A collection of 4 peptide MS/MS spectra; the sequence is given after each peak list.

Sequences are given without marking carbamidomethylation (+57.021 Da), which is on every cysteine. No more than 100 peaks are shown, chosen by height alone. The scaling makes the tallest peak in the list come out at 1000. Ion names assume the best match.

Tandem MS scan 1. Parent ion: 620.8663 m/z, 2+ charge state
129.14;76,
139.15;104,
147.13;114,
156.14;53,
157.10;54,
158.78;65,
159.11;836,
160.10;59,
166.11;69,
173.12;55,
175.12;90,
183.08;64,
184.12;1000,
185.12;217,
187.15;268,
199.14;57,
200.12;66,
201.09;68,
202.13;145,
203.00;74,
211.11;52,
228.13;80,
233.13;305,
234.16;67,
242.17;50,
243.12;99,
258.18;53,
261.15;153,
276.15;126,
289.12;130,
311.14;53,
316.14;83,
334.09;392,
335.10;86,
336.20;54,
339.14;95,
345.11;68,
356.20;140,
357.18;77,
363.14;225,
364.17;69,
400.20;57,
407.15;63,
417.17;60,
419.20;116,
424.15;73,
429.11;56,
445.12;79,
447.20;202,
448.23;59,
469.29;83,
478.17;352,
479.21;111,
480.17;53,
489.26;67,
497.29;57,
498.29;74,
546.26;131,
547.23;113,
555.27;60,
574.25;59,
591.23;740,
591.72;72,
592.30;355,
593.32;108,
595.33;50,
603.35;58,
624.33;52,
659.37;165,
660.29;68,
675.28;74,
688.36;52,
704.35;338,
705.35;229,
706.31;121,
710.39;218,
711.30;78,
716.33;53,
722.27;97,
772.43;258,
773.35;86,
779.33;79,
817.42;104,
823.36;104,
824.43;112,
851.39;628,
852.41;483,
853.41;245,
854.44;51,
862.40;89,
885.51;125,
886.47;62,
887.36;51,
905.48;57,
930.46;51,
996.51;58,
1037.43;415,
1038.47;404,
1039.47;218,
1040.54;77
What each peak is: y1 +K 147.13 | y3 +AA 289.12 | y4 +Q 417.17 | y5 +E 546.26 | y6 +L 659.37 | y7 +L 772.43 | y8 +L 885.51 | b2 +LN 228.13 | b3 +Q 356.20 | b4 +L 469.29 | b7 +LLE 824.43 | y1-H2O 129.14 | y2-NH3 201.09 | y4-NH3 400.20 | y9-NH3 996.51 | b2-NH3 211.11 | b3-NH3 339.14 | y6+i 660.29 | y7+i 773.35 | y8+i 886.47
First choice: LNQLLLEQAAK
ID confidence: 0.90
Molecular formula: C55H97N15O17

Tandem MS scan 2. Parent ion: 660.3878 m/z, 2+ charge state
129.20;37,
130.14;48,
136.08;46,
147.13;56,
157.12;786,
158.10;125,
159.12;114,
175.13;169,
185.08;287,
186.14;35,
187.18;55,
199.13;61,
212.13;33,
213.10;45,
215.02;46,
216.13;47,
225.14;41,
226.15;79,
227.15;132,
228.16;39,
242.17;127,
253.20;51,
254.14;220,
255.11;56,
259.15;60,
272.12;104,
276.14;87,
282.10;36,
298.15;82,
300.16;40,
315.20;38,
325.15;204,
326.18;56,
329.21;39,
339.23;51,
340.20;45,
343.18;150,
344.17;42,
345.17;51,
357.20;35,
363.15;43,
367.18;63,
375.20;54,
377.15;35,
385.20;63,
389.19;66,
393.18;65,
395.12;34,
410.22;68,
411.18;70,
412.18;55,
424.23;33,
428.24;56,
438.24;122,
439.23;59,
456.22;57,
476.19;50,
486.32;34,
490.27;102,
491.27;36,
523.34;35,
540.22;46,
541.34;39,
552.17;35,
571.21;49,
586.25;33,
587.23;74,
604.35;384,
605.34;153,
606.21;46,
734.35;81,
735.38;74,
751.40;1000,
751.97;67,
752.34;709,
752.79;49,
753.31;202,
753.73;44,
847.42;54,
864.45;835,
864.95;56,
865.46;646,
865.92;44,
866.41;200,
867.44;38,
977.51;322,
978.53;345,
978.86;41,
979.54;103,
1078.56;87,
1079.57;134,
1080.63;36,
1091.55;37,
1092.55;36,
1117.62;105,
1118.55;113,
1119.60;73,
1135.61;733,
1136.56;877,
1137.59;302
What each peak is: y1 +R 175.13 | y2 +T 276.14 | y3 +L 389.19 | y4 +T 490.27 | y5 +N 604.35 | y6 +F 751.40 | y7 +L 864.45 | y8 +L 977.51 | y9 +T 1078.56 | y10 +G 1135.61 | b2 +AI 185.08 | b3 +G 242.17 | b4 +T 343.18 | b5 +L 456.22 | y2-NH3 259.15 | y6-NH3 734.35 | y7-NH3 847.42 | y10-NH3 1118.55 | b4-H2O 325.15 | b5-H2O 438.24 | a2 157.12 | a4 315.20 | a5 428.24 | y10-H2O or a11 1117.62 | y4+i 491.27 | y5+i 605.34 | y10-NH3+i 1119.60
First choice: AIGTLLFNTLTR
ID confidence: 0.99
Molecular formula: C60H102N16O17

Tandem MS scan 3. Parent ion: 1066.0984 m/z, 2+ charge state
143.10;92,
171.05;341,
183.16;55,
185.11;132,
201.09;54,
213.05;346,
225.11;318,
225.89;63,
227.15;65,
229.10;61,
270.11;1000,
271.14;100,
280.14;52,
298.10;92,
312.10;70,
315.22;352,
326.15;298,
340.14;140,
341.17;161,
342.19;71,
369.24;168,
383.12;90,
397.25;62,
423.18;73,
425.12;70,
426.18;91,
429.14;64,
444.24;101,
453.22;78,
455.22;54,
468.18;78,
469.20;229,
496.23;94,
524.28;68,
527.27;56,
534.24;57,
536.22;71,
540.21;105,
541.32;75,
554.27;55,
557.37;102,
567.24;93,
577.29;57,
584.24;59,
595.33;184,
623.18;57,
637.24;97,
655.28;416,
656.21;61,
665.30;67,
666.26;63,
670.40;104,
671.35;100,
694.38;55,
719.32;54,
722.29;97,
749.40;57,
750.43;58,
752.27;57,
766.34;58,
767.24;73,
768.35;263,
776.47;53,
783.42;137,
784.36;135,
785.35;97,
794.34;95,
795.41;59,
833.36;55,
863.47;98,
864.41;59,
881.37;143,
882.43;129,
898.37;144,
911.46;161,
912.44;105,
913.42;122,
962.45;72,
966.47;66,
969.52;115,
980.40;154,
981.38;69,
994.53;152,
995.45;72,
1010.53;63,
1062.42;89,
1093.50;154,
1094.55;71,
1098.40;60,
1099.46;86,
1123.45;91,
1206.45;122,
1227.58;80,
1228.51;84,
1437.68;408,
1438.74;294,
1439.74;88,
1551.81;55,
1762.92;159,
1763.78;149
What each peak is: y3 +PAK 315.22 | y4 +E 444.24 | y5 +L 557.37 | y6 +L 670.40 | y7 +I 783.42 | y8 +D 898.37 | y9 +A 969.52 | y10 +E 1098.40 | y11 +E 1227.58 | y13 +PL 1437.68 | y13^2 719.32 | y15^2 +DL 833.36 | y16 +P 1762.92 | b2 +GL 171.05 | b3 +V 270.11 | b4 +V 369.24 | b7 +PDL 694.38 | y2-NH3 201.09 | y3-NH3 298.10 | y4-H2O 426.18 | y5-NH3 540.21 | y7-NH3 766.34 | a2 143.10 | a4 341.17 | y13+i 1438.74 | y16+i 1763.78
First choice: GLVVPDLPLEEADILLEPAK
ID confidence: 0.99
Molecular formula: C98H163N21O31

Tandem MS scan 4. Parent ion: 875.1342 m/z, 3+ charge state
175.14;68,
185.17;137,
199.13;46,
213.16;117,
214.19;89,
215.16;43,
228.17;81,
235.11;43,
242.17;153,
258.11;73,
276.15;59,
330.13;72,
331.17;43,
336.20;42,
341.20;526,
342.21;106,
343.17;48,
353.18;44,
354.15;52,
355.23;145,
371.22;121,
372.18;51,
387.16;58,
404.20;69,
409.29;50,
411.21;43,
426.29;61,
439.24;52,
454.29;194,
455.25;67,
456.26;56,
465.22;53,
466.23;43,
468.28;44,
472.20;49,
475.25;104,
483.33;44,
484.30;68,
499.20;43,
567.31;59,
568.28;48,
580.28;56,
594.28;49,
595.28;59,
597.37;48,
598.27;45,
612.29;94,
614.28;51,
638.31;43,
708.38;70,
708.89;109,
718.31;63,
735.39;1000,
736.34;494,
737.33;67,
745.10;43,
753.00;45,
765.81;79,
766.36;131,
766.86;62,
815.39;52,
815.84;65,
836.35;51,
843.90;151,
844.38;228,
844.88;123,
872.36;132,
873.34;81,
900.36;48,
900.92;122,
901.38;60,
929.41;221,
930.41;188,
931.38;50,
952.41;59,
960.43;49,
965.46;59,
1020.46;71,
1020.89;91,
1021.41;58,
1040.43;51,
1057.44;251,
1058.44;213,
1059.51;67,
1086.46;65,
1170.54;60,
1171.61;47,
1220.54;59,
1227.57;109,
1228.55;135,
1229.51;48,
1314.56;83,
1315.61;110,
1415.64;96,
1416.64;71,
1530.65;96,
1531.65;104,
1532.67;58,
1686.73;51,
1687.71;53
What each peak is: y1 +R 175.14 | y2 +T 276.15 | y3 +Q 404.20 | y4 +A 475.25 | y5 +Y 638.31 | y6 +P 735.39 | y7 +H 872.36 | y8 +G 929.41 | y8^2 465.22 | y9 +Q 1057.44 | y10 +I 1170.54 | y11 +G 1227.57 | y11^2 614.28 | y12 +S 1314.56 | y13 +T 1415.64 | y13^2 708.38 | y14 +D 1530.65 | y14^2 766.36 | y15^2 +V 815.39 | y16 +G 1686.73 | y16^2 844.38 | y17^2 +I 900.92 | b2 +LV 213.16 | b3 +Q 341.20 | b4 +I 454.29 | b5 +L 567.31 | y2-H2O 258.11 | y3-NH3 387.16 | y9-NH3 1040.43 | a2 185.17 | a4 426.29 | b4+i 455.25 | y6+i 736.34 | y7+i 873.34 | y9+i 1058.44 | y10+i 1171.61 | y13+i 1416.64 | y14+i 1531.65 | y16+i 1687.71
First choice: LVQILQEIGVDTSGIQGHPYAQTR
ID confidence: 0.99
Molecular formula: C115H187N33O37

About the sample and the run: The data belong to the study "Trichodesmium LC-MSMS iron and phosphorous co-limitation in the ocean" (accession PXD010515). The sample is from Trichodesmium erythraeum IMS101. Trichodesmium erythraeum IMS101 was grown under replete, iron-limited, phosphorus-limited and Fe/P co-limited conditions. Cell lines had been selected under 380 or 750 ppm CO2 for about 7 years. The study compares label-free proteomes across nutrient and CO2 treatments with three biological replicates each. Conditions of this sample: strain: IMS101. The protein sample was treated with trypsin for digestion. The instrument in this experiment was Orbitrap Fusion. Fragment m/z values are accurate only to about 0.5.